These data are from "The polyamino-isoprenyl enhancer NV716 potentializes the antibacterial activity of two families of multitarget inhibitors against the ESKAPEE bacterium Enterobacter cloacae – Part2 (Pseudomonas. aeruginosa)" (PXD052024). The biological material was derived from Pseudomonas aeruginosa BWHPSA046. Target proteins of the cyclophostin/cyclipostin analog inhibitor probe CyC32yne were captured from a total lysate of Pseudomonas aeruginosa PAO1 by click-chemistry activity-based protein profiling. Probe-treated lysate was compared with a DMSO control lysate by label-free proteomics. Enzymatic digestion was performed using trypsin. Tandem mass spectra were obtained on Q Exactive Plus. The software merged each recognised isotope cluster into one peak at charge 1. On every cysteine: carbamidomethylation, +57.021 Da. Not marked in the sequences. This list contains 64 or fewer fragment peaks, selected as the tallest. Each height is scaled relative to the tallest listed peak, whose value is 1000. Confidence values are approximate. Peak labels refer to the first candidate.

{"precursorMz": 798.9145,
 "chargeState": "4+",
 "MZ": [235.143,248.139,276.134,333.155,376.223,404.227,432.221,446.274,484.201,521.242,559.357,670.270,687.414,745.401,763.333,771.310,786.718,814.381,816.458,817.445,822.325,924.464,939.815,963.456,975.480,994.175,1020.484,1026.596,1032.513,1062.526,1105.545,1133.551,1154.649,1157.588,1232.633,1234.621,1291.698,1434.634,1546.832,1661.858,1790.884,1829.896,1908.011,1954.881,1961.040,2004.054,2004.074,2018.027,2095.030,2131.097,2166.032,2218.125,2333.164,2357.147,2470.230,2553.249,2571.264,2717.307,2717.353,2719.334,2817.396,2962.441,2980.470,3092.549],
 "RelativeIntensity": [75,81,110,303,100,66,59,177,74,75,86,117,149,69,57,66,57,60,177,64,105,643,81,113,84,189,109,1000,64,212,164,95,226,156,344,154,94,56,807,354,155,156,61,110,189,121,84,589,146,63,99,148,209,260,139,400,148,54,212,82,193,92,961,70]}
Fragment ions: 446.274 y4 | 559.357 y5 +L | 687.414 y6 +Q | 816.458 y7 +E | 1026.596 y9 +PI | 1154.649 y10 +Q | 1291.698 y11 +H | 745.401 y13^2 +PT | 1546.832 y14 +G | 1661.858 y15 +D | 1790.884 y16 +E | 924.464 y17^2 +G | 2018.027 y19 +GL | 2131.097 y20 +I | 2218.125 y21 +S | 2333.164 y22 +D | 2470.230 y23 +H | 2571.264 y24 +T | 2817.396 y26 +VF | 939.815 y26^3 | 2980.470 y27 +Y | 994.175 y27^3 | 376.223 b3 +VLY | 975.480 b8 | 1062.526 b9 +S | 1232.633 b11 +IG | 1829.896 y17-H2O | 2553.249 y24-H2O | 2962.441 y27-H2O | 1157.588 b10-H2O
Best match: VLYVFTHDSIGLGEDGPTHQPIEQLASLR
Reliability: 99%
Mods: none
Chemical formula: C143H222N38O45
Calculated mass: 3191.6251 Da
Intensity explained: 69%
Bonds covered: 21 of 28
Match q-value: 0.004